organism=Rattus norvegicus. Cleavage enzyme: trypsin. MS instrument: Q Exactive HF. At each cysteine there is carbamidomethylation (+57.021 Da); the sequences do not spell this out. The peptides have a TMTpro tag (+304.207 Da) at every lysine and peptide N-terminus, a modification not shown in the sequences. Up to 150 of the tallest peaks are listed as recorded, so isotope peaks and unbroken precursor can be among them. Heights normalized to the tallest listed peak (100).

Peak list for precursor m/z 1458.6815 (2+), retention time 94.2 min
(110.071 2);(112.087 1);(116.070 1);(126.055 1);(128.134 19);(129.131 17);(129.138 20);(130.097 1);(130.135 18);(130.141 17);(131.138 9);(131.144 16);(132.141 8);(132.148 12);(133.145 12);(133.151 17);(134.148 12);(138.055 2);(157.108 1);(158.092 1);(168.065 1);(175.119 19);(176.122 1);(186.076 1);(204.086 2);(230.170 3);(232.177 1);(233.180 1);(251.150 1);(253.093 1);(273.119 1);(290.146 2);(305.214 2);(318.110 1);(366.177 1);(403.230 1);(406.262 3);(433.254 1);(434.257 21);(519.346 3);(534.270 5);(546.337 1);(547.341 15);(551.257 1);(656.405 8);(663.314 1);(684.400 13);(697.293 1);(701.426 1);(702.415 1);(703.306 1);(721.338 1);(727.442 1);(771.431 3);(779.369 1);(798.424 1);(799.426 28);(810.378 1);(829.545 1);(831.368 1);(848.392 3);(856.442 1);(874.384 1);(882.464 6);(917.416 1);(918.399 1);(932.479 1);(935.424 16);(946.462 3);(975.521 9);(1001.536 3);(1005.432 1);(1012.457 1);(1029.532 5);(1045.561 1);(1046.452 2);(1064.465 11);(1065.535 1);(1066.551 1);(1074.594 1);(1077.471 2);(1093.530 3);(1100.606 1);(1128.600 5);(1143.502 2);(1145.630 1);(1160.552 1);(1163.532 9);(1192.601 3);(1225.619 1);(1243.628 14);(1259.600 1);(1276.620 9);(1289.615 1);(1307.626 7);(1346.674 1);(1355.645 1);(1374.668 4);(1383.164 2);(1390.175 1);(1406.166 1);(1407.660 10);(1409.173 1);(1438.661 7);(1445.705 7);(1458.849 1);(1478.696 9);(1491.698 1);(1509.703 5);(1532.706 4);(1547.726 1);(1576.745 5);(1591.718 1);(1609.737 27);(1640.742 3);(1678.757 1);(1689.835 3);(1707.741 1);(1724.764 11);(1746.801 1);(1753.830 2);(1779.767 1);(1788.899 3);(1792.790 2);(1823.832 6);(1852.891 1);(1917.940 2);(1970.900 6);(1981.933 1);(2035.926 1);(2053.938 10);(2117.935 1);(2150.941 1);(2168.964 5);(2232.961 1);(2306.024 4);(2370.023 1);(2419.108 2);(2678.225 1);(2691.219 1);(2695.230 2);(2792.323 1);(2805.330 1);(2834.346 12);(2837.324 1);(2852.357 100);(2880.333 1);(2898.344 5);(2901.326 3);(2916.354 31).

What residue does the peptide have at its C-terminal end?
Residue: arginine (R).

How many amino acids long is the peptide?
Number of residues: 22.

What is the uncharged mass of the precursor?
From (m/z − 1.00728) × 2 we get 2915.348 Da.

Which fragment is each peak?
110.071 is imm. H, 112.087 is imm. R-NH3, 128.134 is reporter ion, 129.131 is reporter ion, 129.138 is reporter ion, 130.135 is reporter ion, 130.141 is reporter ion, 131.138 is reporter ion, 131.144 is reporter ion, 132.141 is reporter ion, 132.148 is reporter ion, 133.145 is reporter ion, 133.151 is reporter ion, 134.148 is reporter ion, 157.108 is y1-H2O, 158.092 is y1-NH3, 175.119 is y1, 176.122 is y1 13C, 251.150 is int(LH), 253.093 is int(HD), 273.119 is y2-NH3, 290.146 is y2, 305.214 is cleaved tag, 318.110 is int(DMA), 366.177 is int(LHD), 403.230 is y3, 406.262 is a1, 434.257 is b1, 519.346 is a2, 534.270 is y4, 547.341 is b2, 656.405 is a3, 663.314 is y5, 684.400 is b3, 703.306 is y6-NH3, 771.431 is a4, 799.426 is b4, 831.368 is y7-NH3, 848.392 is y7, 882.464 is b5-CH4SO, 917.416 is y8-H2O, 918.399 is y8-NH3, 935.424 is y8, 946.462 is b5, 1029.532 is b6-CH4SO, 1046.452 is y9-H2O, 1064.465 is y9, 1065.535 is a6, 1093.530 is b6, 1128.600 is b7-CH4SO, 1163.532 is y10, 1192.601 is b7, 1243.628 is b8-CH4SO, 1259.600 is y11-NH3, 1276.620 is y11, 1289.615 is b8-H2O, 1307.626 is b8, 1374.668 is b9-CH4SO, 1407.660 is y12, 1438.661 is b9, 1445.705 is b10-CH4SO, 1478.696 is y13, 1491.698 is b10-H2O, 1509.703 is b10, 1576.745 is b11-CH4SO, 1591.718 is y14-H2O, 1609.737 is y14, 1640.742 is b11, 1689.835 is b12-CH4SO, 1707.741 is y15-NH3, 1724.764 is y15, 1753.830 is b12, 1788.899 is b13-CH4SO, 1823.832 is y16, 1852.891 is b13, 1917.940 is b14-CH4SO, 1970.900 is y17, 1981.933 is b14, 2053.938 is y18-CH4SO, 2117.935 is y18, 2168.964 is y19-CH4SO, 2232.961 is y19, 2306.024 is y20-CH4SO, 2370.023 is y20, 2419.108 is y21-CH4SO, 2916.354 is parent

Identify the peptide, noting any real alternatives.
ELHDM[+15.9949]FVDMAMLVESQGEMIDR
Conf.: 0.99

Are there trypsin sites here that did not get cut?
There are none.

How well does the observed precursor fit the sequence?
Error in ppm: -0.5 (calculated m/z 1458.6822).